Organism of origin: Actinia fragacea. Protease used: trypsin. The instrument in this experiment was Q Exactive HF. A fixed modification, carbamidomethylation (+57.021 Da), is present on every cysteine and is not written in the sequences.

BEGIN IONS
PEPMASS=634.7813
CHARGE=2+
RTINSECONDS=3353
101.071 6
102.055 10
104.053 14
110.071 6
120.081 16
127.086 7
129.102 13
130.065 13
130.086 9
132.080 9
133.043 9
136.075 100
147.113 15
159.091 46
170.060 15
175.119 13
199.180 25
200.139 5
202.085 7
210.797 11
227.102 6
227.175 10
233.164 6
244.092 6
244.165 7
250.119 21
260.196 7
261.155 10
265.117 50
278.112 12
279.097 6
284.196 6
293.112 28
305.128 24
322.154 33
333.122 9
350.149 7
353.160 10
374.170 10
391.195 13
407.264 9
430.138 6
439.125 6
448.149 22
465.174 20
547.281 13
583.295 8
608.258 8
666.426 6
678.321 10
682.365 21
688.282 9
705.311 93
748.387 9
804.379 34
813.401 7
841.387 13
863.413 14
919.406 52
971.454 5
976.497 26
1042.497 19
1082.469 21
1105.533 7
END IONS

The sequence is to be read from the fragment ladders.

In neutral form, the 2+ precursor at m/z 634.7813 has a mass of 1267.548 Da.

y ladder, starting at 19.018 for water plus a proton, read from the C-terminus:
y1 175.119: +156.101 = R
y 608.258: +433.139 = an unassigned stretch
y 705.311: +97.053 = P
y 804.379: +99.068 = V
y 919.406: +115.027 = D
y 1082.469: +163.063 = Y
From the final y ion to the full peptide (MH+): 186.09 = W

From the N-terminus, the b series, with one proton (1.007) as its origin:
b2 350.149: +349.142 = a gap, perhaps W + Y
b3 465.174: +115.025 = D

From these steps alone: WYDVP(433.139 Da)R.

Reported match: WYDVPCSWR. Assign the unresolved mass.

- C[Carbamidomethyl]SW: calculated 433.142, observed 433.139
Peptide mass: 1267.544 Da (calculated).

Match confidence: 99%
Fragment matches: 133.043 imm. C(cam); 136.075 imm. Y; 159.091 imm. W; 175.119 y1; 279.097 internal YD; 322.154 a2; 350.149 b2; 353.160 y5^2+; 465.174 b3; 608.258 y4; 688.282 y5-NH3; 705.311 y5; 804.379 y6; 919.406 y7; 1082.469 y8